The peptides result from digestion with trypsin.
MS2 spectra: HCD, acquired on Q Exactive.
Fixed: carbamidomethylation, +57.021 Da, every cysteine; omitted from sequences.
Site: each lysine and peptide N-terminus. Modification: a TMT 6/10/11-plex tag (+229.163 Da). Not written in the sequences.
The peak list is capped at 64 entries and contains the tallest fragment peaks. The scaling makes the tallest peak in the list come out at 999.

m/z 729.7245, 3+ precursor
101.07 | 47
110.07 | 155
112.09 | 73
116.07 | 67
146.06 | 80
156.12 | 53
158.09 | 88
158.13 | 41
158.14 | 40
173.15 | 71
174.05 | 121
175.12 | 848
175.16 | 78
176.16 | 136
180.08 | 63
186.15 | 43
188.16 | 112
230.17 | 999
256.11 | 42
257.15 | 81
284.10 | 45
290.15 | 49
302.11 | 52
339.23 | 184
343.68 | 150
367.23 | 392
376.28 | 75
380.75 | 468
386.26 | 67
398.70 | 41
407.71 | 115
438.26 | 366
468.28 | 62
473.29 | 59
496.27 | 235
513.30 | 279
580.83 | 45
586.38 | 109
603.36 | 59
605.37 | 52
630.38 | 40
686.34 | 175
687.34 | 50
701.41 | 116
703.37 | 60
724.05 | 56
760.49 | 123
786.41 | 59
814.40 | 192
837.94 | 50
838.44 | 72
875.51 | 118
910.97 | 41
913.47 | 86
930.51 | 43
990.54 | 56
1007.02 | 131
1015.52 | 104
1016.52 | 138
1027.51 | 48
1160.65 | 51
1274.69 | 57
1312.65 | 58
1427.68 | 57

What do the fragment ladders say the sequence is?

Charge 3+ and m/z 729.7245 put the neutral mass of the precursor at 2186.152 Da.

The y ladder begins at 19.018 (water plus a proton) and is read from the C-terminus:
y1 175.12: +156.10 = R
y2 290.15: +115.03 = D
y4 760.49: +470.34 = possibly K(+229.16) + L/I
y5 875.51: +115.02 = D
y6 990.54: +115.03 = D
y8 1160.65: +170.11 = possibly A + V, or G + L/I
y9 1274.69: +114.04 = N
The last y ion falls 912.47 short of MH+, which corresponds to a stretch of undetermined residues

Series: b; read from: N-terminus; start: a proton (1.007):
b1 367.23: +366.22 = H with the terminal +229.16
b2 496.27: +129.04 = E
b3 686.34: +190.07 = W(+3.99)
b4 814.40: +128.06 = Q
b5 913.47: +99.07 = V
b6 1027.51: +114.04 = N
b? 1312.65: +285.14 = possibly E + R, or V + W
b? 1427.68: +115.03 = D

Sequence with mass gaps: HEW(kyn)QVN[170.11 Da]DD[470.34 Da]DR.

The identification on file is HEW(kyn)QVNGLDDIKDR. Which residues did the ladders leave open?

GL weighs 170.106, for the gap of 170.11.
IK(tmt) weighs 470.342, for the gap of 470.34.
Its calculated mass is 2186.149 Da, and the precursor gives 2186.152.

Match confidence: 0.90
Fragment ions: 101.07: immonium Q; 110.07: immonium H; 112.09: immonium R-NH3; 158.09: y1-NH3+; 175.12: y1+; 230.17: cleaved tag; 290.15: y2+; 339.23: a1+; 343.68: b3++; 367.23: b1+; 380.75: y4++; 398.70: b4-H2O++; 407.71: b4++; 438.26: y5++; 468.28: a2+; 473.29: int. KD; 496.27: b2+; 580.83: y8++; 586.38: int. DIK; 630.38: y3-NH3+; 686.34: b3+; 701.41: int. DDIK; 724.05: p-NH3+++; 760.49: y4+; 786.41: a4+; 814.40: b4+; 837.94: y12-NH3++; 838.44: y12-NH3++ M+1; 875.51: y5+; 910.97: y13++; 913.47: b5+; 990.54: y6+; 1007.02: b13++; 1027.51: b6+; 1160.65: y8+; 1274.69: y9+; 1312.65: b9+; 1427.68: b10+